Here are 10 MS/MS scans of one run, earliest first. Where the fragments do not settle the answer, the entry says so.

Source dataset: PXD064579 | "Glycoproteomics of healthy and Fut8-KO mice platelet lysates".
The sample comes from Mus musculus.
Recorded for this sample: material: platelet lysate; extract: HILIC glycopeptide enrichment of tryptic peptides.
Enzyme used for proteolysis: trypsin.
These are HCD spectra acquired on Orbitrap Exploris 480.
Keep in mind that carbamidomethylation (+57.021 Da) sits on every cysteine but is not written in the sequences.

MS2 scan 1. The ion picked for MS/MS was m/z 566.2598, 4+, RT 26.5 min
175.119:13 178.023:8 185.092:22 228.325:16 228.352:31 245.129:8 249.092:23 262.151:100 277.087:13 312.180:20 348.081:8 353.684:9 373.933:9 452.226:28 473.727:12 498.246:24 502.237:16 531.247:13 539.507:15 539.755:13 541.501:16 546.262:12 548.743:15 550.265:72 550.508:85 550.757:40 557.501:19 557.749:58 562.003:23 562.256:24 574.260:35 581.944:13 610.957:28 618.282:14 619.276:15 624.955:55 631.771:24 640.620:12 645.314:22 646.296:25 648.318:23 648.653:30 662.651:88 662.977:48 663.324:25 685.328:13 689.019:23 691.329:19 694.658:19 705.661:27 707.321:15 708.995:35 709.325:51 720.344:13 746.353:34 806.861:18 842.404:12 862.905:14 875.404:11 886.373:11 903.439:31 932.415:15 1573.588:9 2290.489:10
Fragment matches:
| m/z | ion |
|---|---|
| 175.119 | y1 |
| 245.129 | y2-NH3 |
| 249.092 | a2 |
| 262.151 | y2 |
| 277.087 | b2 |
| 473.727 | y9 2+ |
| 531.247 | y5 |
| 562.003 | precursor-NH3 4+ |
| 562.256 | precursor-NH3 4+ 13C |
| 574.260 | y12 2+ |
| 581.944 | y17 3+ |
| 618.282 | y6 |
| 624.955 | y18 3+ |
| 631.771 | y13 2+ |
| 662.651 | y19 3+ |
| 705.661 | y20 3+ |
Top hit: M(ox)ELERPGK(carb)DGGSRGDSPGDSR
Estimated probability: 0.65
Competing matches: (carb)-M(ox)ELERPGKDGGSRGDSPGDSR (0.05)
The doubt is over which residue is modified.

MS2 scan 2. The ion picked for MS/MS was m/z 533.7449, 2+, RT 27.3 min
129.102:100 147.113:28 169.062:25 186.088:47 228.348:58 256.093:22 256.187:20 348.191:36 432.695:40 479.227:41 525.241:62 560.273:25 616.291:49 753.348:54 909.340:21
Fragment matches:
| m/z | ion |
|---|---|
| 129.102 | y1-H2O |
| 147.113 | y1 |
| 169.062 | b2-NH3 |
| 186.088 | b2 |
| 348.191 | y4 |
| 432.695 | y8-NH3 2+ |
| 479.227 | y5 |
| 525.241 | precursor-NH3 2+ |
| 616.291 | y6 |
| 753.348 | y7 |
Top hit: GQQHHMGGSK
Estimated probability: 0.99
Competing matches: none
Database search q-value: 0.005
Organism: Mus musculus

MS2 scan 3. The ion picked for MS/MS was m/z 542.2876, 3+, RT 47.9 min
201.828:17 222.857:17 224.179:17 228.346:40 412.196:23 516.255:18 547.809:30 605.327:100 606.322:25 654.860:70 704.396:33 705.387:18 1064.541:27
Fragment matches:
| m/z | ion |
|---|---|
| 547.809 | y8 2+ |
| 605.327 | y9 2+ |
| 654.860 | y10 2+ |
| 704.396 | y11 2+ |
Top hit: ESVVDYCNRLLKK selected as M+1
Estimated probability: 0.90
Competing matches: none
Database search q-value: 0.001
Organism: Mus musculus

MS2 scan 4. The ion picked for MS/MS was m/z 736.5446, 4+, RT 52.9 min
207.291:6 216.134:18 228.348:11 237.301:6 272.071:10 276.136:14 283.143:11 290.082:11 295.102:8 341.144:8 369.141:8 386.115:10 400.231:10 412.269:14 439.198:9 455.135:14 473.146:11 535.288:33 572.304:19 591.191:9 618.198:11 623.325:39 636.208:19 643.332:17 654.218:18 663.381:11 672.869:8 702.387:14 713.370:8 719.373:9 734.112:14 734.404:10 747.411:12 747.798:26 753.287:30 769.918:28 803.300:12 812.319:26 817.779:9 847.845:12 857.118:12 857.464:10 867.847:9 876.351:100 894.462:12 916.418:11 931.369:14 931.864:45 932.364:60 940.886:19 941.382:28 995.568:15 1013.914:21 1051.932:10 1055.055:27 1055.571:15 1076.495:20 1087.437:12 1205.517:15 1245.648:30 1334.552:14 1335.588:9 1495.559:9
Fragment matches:
| m/z | ion |
|---|---|
| 272.071 | b2-H2O |
| 276.136 | internal FQ |
| 290.082 | b2 |
| 386.115 | b3-H2O |
| 412.269 | y3 |
| 439.198 | internal YFQ |
| 473.146 | b4-H2O |
| 572.304 | y4 |
| 636.208 | b5-H2O |
| 643.332 | y5 |
| 654.218 | b5 |
| 747.798 | y11 2+ |
| 753.287 | b6 |
| 812.319 | y12 2+ |
| 847.845 | y13 2+ |
| 867.847 | y14-NH3 2+ |
| 876.351 | y14 2+ |
| 931.369 | y15-H2O 2+ |
| 931.864 | y15-NH3 2+ |
| 932.364 | y15-NH3 2+ 13C |
| 1013.914 | y16 2+ |
| 1076.495 | y8 |
| 1205.517 | y9 |
| 1334.552 | y10 |
Top hit: ECNSYVYFQGAECEECCLACHKK selected as M+1
Estimated probability: 0.90
Competing matches: ECNSYVYFQ(deam)GAECEECCLACHKK (0.05)
The extra dalton could be deamidation or an isotope peak.
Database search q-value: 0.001
Organism: Mus musculus

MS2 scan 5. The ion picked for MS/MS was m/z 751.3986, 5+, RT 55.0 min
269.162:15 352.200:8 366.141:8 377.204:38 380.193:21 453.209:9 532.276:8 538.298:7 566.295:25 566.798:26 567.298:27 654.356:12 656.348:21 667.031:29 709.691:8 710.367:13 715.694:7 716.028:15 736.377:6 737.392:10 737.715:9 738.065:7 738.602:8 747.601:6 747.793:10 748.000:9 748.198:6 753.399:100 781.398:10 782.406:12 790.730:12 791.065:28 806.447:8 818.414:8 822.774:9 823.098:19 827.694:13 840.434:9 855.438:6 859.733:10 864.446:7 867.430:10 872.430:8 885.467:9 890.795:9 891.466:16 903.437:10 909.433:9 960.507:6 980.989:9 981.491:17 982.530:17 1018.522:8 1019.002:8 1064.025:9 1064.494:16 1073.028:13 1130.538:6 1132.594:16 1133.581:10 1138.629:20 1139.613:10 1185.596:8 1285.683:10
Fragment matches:
| m/z | ion |
|---|---|
| 532.276 | b5 |
| 654.356 | y5 |
| 667.031 | b19 3+ |
| 737.715 | b21 3+ |
| 747.601 | precursor-H2O 5+ |
| 747.793 | precursor-NH3 5+ |
| 748.000 | precursor-NH3 5+ 13C |
| 748.198 | precursor-NH3 5+ 13C2 |
| 782.406 | y6 |
| 823.098 | b23 3+ |
| 855.438 | b9-NH3 |
| 982.530 | y8 |
| 1138.629 | y10 |
| 1285.683 | y11 |
Top hit: STQKSPATAPKPM(ox)PPRPPLPN(deam)QQFGVSLQHLQEK selected as M+1
Estimated probability: 0.30
Competing matches: STQKSPATAPKPM(ox)PPRPPLPNQQFGVSLQHLQEK selected as M+2 (0.15); STQKSPATAPKPM(ox)PPRPPLPNQ(deam)QFGVSLQHLQEK selected as M+1 (0.10); STQKSPATAPKPM(ox)PPRPPLPNQQ(deam)FGVSLQHLQEK selected as M+1 (0.05)
The extra dalton could be deamidation or an isotope peak.

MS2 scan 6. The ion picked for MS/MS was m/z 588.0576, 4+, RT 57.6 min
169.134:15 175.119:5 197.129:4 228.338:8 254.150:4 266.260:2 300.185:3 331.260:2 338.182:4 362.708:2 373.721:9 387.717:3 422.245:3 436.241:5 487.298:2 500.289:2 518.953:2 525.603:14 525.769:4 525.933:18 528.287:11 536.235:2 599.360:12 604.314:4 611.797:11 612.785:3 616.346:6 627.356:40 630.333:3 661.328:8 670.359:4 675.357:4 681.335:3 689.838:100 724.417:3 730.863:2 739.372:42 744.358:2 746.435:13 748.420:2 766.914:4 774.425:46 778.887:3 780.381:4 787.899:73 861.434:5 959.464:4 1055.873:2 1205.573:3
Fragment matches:
| m/z | ion |
|---|---|
| 169.134 | internal PV-CO |
| 175.119 | y1 |
| 197.129 | internal PV |
| 254.150 | internal PVG |
| 387.717 | b7 2+ |
| 436.241 | b8 2+ |
| 487.298 | y4 |
| 525.603 | y14 3+ |
| 525.769 | y8 2+ |
| 525.933 | y14 3+ 13C |
| 528.287 | b5 |
| 599.360 | a6 |
| 611.797 | y10 2+ |
| 616.346 | y5 |
| 627.356 | b6 |
| 661.328 | y11 2+ |
| 689.838 | y12 2+ |
| 730.863 | y13-NH3 2+ |
| 739.372 | y13 2+ |
| 746.435 | a7 |
| 774.425 | b7 |
| 778.887 | y14-H2O 2+ |
| 787.899 | y14 2+ |
| 861.434 | y15 2+ |
Top hit: SNRVAVFPVGVGDRYDEAQLR selected as M+1
Estimated probability: 0.99
Competing matches: none
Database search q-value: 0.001
Organism: Mus musculus

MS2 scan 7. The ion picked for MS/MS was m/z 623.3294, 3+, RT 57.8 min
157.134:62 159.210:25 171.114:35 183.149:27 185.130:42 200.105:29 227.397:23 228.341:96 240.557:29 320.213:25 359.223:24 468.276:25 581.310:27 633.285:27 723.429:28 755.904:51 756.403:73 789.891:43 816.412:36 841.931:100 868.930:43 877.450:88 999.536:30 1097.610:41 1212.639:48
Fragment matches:
| m/z | ion |
|---|---|
| 157.134 | a2 |
| 185.130 | b2 |
| 755.904 | y12 2+ |
| 756.403 | y12 2+ 13C |
| 841.931 | y14 2+ |
| 868.930 | y15-NH3 2+ |
| 877.450 | y15 2+ |
| 1097.610 | y8 |
| 1212.639 | y9 |
Top hit: LAGDNALDVFQKYREK selected as M+1
Estimated probability: 0.90
Competing matches: none
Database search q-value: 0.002
Organism: Mus musculus

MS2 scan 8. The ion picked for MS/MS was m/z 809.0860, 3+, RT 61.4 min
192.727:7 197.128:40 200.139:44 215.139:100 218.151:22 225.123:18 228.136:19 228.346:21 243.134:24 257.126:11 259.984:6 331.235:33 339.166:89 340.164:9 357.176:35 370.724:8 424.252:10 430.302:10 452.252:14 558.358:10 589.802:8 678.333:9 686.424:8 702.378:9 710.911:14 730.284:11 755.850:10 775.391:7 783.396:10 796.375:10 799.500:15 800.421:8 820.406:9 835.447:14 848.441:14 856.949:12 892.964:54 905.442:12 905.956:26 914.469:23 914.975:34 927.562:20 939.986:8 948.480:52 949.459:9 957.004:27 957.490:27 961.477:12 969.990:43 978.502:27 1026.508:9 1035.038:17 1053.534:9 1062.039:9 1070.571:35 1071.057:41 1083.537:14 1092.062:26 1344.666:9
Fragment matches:
| m/z | ion |
|---|---|
| 200.139 | y2-H2O |
| 215.139 | a2 |
| 218.151 | y2 |
| 225.123 | b2-H2O |
| 228.136 | internal IN |
| 243.134 | b2 |
| 257.126 | internal QQ |
| 331.235 | y3 |
| 339.166 | b3-H2O |
| 357.176 | b3 |
| 430.302 | y4 |
| 452.252 | b4-H2O |
| 558.358 | y5 |
| 686.424 | y6 |
| 702.378 | y12-NH3 2+ |
| 710.911 | y12 2+ |
| 799.500 | y7 |
| 848.441 | y14-NH3 2+ |
| 856.949 | y14 2+ |
| 905.956 | y15-NH3 2+ |
| 914.469 | y15 2+ |
| 914.975 | y15 2+ 13C |
| 927.562 | y8 |
| 969.990 | y16-NH3 2+ |
| 978.502 | y16 2+ |
| 1035.038 | y17 2+ |
| 1083.537 | y18-NH3 2+ |
| 1092.062 | y18 2+ |
Top hit: EINLQDYEGHQK(carb)QLQQVIAK
Estimated probability: 0.85
Competing matches: none
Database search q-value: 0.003

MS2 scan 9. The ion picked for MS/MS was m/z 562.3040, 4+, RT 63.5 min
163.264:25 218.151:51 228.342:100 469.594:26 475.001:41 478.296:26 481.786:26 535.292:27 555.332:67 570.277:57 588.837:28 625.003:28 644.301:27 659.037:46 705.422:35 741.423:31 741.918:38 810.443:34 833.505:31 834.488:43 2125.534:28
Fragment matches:
| m/z | ion |
|---|---|
| 218.151 | y2 |
| 478.296 | y4 |
| 481.786 | y8 2+ |
| 555.332 | y9 2+ |
| 705.422 | y6 |
| 834.488 | y7 |
Top hit: NGTLNKHSGIDFKQ(deam)LNFLAK
Estimated probability: 0.55
Competing matches: N(deam)GTLNKHSGIDFKQLNFLAK (0.15); NGTLNKHSGIDFKQLN(deam)FLAK (0.10)
The doubt is over which residue is modified.
Organism: Mus musculus

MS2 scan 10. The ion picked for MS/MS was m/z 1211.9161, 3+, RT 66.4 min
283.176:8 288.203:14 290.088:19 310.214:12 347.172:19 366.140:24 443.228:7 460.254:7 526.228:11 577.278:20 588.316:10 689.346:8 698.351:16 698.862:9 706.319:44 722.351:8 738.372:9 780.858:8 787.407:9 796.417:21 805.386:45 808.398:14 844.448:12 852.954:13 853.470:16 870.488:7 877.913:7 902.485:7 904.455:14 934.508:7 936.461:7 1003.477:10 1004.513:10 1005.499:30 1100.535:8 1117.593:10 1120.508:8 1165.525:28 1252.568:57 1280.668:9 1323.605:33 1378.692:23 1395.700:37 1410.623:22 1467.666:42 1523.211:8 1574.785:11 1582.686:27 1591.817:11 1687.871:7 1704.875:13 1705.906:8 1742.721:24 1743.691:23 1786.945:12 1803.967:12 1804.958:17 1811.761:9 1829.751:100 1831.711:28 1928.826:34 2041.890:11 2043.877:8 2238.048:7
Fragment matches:
| m/z | ion |
|---|---|
| 283.176 | internal GPK |
| 288.203 | y2 |
| 310.214 | internal PVL |
| 347.172 | b3 |
| 443.228 | b4-NH3 |
| 460.254 | b4 |
| 526.228 | internal PGQQD |
| 577.278 | y4 |
| 588.316 | b5 |
| 689.346 | b13-H2O 2+ |
| 698.351 | b13 2+ |
| 706.319 | y5 |
| 738.372 | b14-NH3 2+ |
| 787.407 | b15-H2O 2+ |
| 796.417 | b15 2+ |
| 805.386 | y6 |
| 844.448 | b16-NH3 2+ |
| 852.954 | b16 2+ |
| 853.470 | b8-NH3 |
| 870.488 | b8 |
| 902.485 | b17 2+ |
| 904.455 | y7 |
| 1005.499 | y8 |
| 1165.525 | y9 |
| 1252.568 | y10 |
| 1280.668 | b12 |
| 1323.605 | y11 |
| 1378.692 | b13-NH3 |
| 1395.700 | b13 |
| 1410.623 | y12 |
| 1467.666 | y13 |
| 1523.211 | y28 2+ |
| 1574.785 | b15-NH3 |
| 1582.686 | y14 |
| 1591.817 | b15 |
| 1687.871 | b16-NH3 |
| 1704.875 | b16 |
| 1742.721 | y15 |
| 1786.945 | b17-NH3 |
| 1803.967 | b17 |
| 1804.958 | b17 13C |
| 1811.761 | y16-H2O |
| 1829.751 | y16 |
| 1928.826 | y17 |
| 2041.890 | y18 |
| 2238.048 | y20 |
Top hit: QAFLQGPKPGQQDPVLVSCDGSASCTVVECELR selected as M+1
Estimated probability: 0.99
Competing matches: none
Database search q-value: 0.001
Organism: Mus musculus